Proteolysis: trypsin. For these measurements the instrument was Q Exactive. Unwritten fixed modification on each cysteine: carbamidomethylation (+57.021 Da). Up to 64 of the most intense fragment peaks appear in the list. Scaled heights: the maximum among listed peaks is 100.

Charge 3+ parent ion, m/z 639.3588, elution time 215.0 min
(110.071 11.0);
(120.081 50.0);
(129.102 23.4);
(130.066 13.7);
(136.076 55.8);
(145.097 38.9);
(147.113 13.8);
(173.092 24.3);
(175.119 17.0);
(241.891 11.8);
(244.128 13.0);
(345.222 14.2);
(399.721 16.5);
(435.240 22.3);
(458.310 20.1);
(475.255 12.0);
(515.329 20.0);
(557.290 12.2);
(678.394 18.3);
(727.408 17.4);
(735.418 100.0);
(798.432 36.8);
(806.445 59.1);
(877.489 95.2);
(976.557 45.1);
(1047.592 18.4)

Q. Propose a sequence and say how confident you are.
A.
* TAAELAVAAAAVAAGYGIGLR - 0.99

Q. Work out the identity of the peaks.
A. 136.076 = immonium Y, 145.097 = a2, 173.092 = b2, 175.119 = y1, 244.128 = b3, 345.222 = y3, 458.310 = y4, 515.329 = y5, 557.290 = b6, 678.394 = y6, 727.408 = b8, 735.418 = y7, 798.432 = b9, 806.445 = y8, 877.489 = y9, 976.557 = y10, 1047.592 = y11